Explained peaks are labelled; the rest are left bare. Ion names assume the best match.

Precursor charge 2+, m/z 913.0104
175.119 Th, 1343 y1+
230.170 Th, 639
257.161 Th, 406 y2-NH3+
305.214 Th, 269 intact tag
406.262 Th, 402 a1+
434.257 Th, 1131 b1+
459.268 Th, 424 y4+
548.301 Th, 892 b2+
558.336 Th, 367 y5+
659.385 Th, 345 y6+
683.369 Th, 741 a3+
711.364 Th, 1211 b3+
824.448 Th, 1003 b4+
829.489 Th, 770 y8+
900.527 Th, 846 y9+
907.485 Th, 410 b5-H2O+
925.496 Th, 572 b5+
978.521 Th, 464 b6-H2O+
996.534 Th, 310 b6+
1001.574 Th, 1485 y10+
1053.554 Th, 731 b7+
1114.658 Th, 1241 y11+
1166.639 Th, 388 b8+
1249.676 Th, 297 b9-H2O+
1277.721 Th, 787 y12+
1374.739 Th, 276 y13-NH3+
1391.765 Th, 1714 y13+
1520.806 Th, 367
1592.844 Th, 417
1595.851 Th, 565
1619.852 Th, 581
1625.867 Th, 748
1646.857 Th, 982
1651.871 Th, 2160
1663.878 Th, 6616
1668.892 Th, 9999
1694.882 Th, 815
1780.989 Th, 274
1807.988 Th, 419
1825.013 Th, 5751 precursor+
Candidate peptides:
#1 [TMTpro]-ENYLTAGLTVGQVR [99%]
Modifications: a TMTpro tag on the N-terminus
Molecular formula: C74[13C]7H134N20[15N]2O25
Precursor error: -0.2 ppm
Intensity explained: 50%

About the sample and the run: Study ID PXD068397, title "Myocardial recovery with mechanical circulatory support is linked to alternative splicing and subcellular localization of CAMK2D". Organism of origin: Homo sapiens. Protease for the digest: trypsin. Mass spectrometer: Q Exactive HF-X. Fragment peaks have been charge-reduced to 1+ wherever their charge could be determined.